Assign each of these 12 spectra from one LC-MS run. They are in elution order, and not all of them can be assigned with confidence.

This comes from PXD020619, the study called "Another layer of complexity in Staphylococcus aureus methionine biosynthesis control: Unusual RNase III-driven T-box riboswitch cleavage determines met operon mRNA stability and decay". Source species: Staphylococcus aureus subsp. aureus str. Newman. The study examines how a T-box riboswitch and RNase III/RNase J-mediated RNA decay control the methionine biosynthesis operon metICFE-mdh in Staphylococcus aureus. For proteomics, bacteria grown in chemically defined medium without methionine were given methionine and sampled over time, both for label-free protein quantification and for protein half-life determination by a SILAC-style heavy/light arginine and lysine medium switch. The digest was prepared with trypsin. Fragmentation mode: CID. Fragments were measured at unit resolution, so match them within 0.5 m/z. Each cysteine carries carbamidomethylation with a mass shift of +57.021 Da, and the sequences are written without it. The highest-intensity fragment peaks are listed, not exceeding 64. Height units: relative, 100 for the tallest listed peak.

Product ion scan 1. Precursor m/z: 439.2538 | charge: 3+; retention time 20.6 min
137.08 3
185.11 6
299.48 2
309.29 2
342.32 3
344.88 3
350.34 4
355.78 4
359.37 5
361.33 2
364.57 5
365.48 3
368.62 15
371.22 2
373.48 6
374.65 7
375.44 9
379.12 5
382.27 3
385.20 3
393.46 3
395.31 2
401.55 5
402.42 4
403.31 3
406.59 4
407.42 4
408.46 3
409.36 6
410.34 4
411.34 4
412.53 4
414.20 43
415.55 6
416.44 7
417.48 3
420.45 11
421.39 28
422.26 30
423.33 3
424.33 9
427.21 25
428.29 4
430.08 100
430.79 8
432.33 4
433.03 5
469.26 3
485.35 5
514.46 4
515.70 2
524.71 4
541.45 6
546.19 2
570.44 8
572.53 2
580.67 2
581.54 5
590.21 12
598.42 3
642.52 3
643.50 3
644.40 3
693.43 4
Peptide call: K(+8)MNDK(+8)LTSVQK(+8) (70%); alternatively something else (30%)
Explained peaks: 570.44 -> y5; 590.21 -> y10++; 424.33 -> b7++

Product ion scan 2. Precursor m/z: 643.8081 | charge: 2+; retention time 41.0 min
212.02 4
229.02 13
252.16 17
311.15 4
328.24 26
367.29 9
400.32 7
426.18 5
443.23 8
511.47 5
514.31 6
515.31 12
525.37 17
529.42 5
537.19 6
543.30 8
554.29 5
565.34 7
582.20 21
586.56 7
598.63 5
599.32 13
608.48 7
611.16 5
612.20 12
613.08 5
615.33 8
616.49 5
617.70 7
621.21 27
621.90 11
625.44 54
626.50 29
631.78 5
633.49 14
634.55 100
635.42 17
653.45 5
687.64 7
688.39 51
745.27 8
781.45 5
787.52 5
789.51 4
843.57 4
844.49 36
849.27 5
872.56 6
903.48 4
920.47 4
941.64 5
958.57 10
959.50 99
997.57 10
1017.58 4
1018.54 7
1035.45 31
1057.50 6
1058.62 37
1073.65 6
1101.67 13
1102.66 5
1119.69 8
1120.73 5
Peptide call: NNVDGVYSADPK(+8) (99%)
Explained peaks: 252.16 -> y2; 367.29 -> y3; 525.37 -> y5; 688.39 -> y6; 787.52 -> y7; 844.49 -> y8; 959.50 -> y9; 1058.62 -> y10; 229.02 -> b2; 328.24 -> b3; 443.23 -> b4; 599.32 -> b6; 920.47 -> b9; 1035.45 -> b10; 212.02 -> b2-NH3; 311.15 -> b3-NH3; 426.18 -> b4-NH3; 745.27 -> b7-NH3; 903.48 -> b9-NH3; 1017.58 -> b10-H2O; 1018.54 -> b10-NH3; 634.55 -> parent-H2O++

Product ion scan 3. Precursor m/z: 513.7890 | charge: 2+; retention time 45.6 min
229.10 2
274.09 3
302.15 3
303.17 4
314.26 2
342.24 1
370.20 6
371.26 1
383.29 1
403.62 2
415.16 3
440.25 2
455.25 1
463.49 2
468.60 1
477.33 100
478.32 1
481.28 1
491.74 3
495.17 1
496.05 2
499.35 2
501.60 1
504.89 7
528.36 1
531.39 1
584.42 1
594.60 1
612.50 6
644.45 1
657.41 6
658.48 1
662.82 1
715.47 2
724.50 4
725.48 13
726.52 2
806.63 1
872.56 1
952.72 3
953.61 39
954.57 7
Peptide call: GAIAGELPYK(+8) (55%); alternatively something else (45%)
Explained peaks: 415.16 -> y3; 657.41 -> y5; 370.20 -> b5; 499.35 -> b6; 612.50 -> b7; 504.89 -> parent-H2O++; 371.26 -> b5 isotope; 658.48 -> y5 isotope

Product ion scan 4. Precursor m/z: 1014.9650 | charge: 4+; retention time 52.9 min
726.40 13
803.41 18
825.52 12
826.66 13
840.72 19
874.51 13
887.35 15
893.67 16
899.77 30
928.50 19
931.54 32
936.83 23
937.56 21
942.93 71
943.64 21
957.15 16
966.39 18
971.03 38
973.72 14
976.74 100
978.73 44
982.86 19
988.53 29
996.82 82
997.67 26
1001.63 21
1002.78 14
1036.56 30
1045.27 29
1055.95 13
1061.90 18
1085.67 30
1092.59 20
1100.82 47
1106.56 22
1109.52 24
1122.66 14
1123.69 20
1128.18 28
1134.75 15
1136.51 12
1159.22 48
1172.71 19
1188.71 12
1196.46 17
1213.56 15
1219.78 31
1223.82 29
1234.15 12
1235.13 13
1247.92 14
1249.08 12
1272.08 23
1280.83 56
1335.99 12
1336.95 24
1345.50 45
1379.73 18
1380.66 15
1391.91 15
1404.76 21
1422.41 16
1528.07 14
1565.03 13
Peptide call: no reliable match

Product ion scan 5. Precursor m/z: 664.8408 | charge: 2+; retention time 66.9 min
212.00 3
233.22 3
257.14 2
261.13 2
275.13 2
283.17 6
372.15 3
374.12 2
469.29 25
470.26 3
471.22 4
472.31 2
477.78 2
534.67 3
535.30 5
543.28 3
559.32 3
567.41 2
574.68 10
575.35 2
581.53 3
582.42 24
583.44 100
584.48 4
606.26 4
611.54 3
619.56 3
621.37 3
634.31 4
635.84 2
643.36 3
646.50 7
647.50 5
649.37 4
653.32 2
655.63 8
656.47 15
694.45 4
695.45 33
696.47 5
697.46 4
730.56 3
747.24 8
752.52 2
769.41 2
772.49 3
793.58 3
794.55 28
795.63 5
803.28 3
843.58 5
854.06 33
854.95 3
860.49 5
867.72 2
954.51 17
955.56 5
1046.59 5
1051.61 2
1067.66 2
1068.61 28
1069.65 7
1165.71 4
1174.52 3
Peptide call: YPNCVLLGEGAK(+8) (99%)
Explained peaks: 283.17 -> y3; 469.29 -> y5; 582.42 -> y6; 695.45 -> y7; 794.55 -> y8; 954.51 -> y9; 1068.61 -> y10; 1165.71 -> y11; 583.44 -> y11++; 261.13 -> b2; 535.30 -> b4; 634.31 -> b5; 860.49 -> b7; 1046.59 -> b9; 1174.52 -> b11; 1051.61 -> y10-NH3; 233.22 -> a2; 606.26 -> a5; 470.26 -> y5 isotope; 696.47 -> y7 isotope; 795.63 -> y8 isotope; 955.56 -> y9 isotope; 1069.65 -> y10 isotope

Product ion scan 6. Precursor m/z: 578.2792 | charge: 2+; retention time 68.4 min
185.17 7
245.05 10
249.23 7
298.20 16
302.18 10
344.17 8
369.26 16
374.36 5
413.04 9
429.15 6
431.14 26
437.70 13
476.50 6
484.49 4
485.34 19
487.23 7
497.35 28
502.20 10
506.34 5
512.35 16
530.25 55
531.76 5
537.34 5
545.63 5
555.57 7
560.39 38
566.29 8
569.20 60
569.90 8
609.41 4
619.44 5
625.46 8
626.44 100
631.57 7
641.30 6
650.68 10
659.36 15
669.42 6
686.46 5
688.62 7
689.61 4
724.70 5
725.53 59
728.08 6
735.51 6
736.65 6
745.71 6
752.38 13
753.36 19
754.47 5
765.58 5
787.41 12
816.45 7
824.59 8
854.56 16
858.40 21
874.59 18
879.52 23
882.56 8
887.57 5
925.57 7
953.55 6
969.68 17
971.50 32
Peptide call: DADEVEQALR(+10) (99%)
Explained peaks: 185.17 -> y1; 298.20 -> y2; 369.26 -> y3; 497.35 -> y4; 626.44 -> y5; 725.53 -> y6; 854.56 -> y7; 969.68 -> y8; 485.34 -> y8++; 302.18 -> b3; 431.14 -> b4; 530.25 -> b5; 659.36 -> b6; 787.41 -> b7; 858.40 -> b8; 971.50 -> b9; 609.41 -> y5-NH3; 641.30 -> b6-H2O; 953.55 -> b9-H2O; 569.20 -> parent-H2O++

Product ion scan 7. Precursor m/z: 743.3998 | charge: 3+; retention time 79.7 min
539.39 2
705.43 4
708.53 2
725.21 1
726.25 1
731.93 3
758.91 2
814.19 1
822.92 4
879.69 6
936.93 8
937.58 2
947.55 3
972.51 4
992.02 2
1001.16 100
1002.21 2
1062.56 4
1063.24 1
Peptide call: NIGADLQTEQALADK(+8)NIAQAK(+8) (90%)
Explained peaks: 708.53 -> y13++; 822.92 -> y15++; 879.69 -> y16++; 936.93 -> y17++; 972.51 -> y18++; 1001.16 -> y19++; 705.43 -> y20+++

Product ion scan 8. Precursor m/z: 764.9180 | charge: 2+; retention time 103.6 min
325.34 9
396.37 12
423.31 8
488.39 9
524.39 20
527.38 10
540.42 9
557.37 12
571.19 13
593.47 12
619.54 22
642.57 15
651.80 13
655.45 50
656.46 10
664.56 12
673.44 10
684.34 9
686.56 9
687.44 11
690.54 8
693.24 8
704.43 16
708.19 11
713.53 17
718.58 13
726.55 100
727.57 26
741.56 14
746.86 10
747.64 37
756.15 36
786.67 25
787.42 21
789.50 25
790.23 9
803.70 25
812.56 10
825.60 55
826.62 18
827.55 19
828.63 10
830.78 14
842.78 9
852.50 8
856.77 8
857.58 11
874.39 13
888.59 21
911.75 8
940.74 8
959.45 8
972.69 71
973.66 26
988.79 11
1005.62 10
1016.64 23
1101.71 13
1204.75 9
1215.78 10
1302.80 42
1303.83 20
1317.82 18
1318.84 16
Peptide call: LLSNEFVAMQALGK(+8) (99%)
Explained peaks: 325.34 -> y3; 396.37 -> y4; 524.39 -> y5; 655.45 -> y6; 726.55 -> y7; 825.60 -> y8; 972.69 -> y9; 1101.71 -> y10; 1215.78 -> y11; 1302.80 -> y12; 557.37 -> b5; 704.43 -> b6; 1005.62 -> b9; 1204.75 -> b11; 1317.82 -> b12; 540.42 -> b5-NH3; 686.56 -> b6-H2O; 687.44 -> b6-NH3; 857.58 -> b8-NH3; 756.15 -> parent-H2O++; 656.46 -> y6 isotope; 727.57 -> y7 isotope; 826.62 -> y8 isotope; 973.66 -> y9 isotope; 1303.83 -> y12 isotope; 1318.84 -> b12 isotope

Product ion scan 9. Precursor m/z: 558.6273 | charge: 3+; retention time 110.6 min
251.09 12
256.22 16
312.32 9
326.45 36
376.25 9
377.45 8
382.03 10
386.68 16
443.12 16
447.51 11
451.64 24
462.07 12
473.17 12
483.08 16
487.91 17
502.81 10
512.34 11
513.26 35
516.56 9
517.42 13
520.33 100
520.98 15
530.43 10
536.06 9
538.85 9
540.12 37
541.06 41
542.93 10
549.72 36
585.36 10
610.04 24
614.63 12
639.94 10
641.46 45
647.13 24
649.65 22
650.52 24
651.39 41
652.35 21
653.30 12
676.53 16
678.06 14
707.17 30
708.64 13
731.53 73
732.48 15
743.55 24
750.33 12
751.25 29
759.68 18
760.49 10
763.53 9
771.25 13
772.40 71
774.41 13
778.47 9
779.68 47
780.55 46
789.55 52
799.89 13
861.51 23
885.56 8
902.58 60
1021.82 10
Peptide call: LGGYAVDLLMQGETAK(+8) (90%)
Explained peaks: 513.26 -> y5; 641.46 -> y6; 772.40 -> y7; 885.56 -> y8; 676.53 -> b7; 789.55 -> b8; 902.58 -> b9; 517.42 -> b10++; 610.04 -> b12++

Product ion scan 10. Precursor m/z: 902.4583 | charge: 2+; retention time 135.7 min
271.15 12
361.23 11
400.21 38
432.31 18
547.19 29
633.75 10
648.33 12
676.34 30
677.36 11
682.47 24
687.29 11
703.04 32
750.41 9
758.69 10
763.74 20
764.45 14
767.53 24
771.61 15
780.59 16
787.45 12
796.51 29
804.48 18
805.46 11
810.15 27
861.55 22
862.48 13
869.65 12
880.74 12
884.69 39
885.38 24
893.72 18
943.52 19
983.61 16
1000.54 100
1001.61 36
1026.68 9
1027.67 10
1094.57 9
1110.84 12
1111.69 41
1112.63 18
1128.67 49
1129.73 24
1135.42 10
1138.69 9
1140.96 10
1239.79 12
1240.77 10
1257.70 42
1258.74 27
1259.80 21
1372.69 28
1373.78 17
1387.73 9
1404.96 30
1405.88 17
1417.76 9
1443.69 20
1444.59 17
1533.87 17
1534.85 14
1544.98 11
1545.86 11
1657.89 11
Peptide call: (+26)-MLEFEQGFNHLATLK (90%)
Explained peaks: 361.23 -> y3; 432.31 -> y4; 682.47 -> y6; 796.51 -> y7; 943.52 -> y8; 1000.54 -> y9; 1128.67 -> y10; 1257.70 -> y11; 1404.96 -> y12; 703.04 -> y12++; 1533.87 -> y13; 767.53 -> y13++; 271.15 -> b2; 400.21 -> b3; 547.19 -> b4; 676.34 -> b5; 804.48 -> b6; 861.55 -> b7; 1372.69 -> b11; 1443.69 -> b12; 1657.89 -> b14; 983.61 -> y9-NH3; 1387.73 -> y12-NH3; 787.45 -> b6-NH3; 648.33 -> a5; 1094.57 -> a9; 893.72 -> parent-H2O++; 677.36 -> b5 isotope; 805.46 -> b6 isotope; 862.48 -> b7 isotope; 1001.61 -> y9 isotope; 1129.73 -> y10 isotope; 1258.74 -> y11 isotope; 1373.78 -> b11 isotope; 1405.88 -> y12 isotope; 1444.59 -> b12 isotope; 1534.85 -> y13 isotope

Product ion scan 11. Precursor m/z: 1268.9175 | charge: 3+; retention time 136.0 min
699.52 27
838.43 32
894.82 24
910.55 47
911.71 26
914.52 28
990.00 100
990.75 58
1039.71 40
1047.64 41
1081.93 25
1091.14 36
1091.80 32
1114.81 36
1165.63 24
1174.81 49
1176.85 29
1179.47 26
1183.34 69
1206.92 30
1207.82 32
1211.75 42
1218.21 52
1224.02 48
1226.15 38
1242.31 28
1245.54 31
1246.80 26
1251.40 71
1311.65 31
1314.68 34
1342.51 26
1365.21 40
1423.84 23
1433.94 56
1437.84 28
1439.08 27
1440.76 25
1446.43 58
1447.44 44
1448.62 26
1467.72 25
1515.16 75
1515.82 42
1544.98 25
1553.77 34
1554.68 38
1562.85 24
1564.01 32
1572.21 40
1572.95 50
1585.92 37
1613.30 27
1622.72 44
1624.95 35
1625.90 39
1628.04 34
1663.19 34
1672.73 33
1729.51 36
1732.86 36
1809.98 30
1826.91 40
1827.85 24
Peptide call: EGYNVVDHYTYVLASDGDLMEGISHEAASFAGHNK(+8) (90%)
Explained peaks: 910.55 -> y9; 1039.71 -> y10; 1176.85 -> y11; 1433.94 -> y14; 990.00 -> y19++; 1047.64 -> y20++; 1091.14 -> y21++; 1183.34 -> y23++; 1446.43 -> y27++; 1515.16 -> y28++; 1572.21 -> y29++; 1114.81 -> y31+++; 1226.15 -> y34+++; 914.52 -> b8; 1440.76 -> b12; 1553.77 -> b13; 1624.95 -> b14; 1826.91 -> b16; 1246.80 -> y12-NH3; 1544.98 -> y15-H2O; 1423.84 -> b12-NH3; 1562.85 -> y15 or b29++; 1809.98 -> y33++ or b16-NH3; 911.71 -> y9 isotope; 1554.68 -> b13 isotope; 1625.90 -> b14 isotope; 1827.85 -> b16 isotope

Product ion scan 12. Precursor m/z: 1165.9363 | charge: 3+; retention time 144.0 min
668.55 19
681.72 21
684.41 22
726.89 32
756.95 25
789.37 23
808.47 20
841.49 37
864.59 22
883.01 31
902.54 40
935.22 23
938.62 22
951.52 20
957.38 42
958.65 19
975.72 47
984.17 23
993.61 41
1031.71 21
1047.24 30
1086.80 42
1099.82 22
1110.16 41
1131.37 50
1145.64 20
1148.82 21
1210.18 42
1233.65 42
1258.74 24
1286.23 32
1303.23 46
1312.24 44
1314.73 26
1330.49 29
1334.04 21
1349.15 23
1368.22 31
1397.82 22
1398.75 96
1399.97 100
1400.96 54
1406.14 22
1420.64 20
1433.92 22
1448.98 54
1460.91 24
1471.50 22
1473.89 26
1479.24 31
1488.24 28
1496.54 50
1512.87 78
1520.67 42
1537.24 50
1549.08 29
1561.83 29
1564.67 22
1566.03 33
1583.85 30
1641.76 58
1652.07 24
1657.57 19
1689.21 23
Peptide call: TGSFEIVQQLDGEAPDILAIPVGNAGNITAYWK(+8) (45%); alternatively something else (55%)
Explained peaks: 789.37 -> y6; 1031.71 -> y9; 1145.64 -> y10; 1398.75 -> y13; 957.38 -> b18++; 1496.54 -> b30++; 984.17 -> b19-H2O++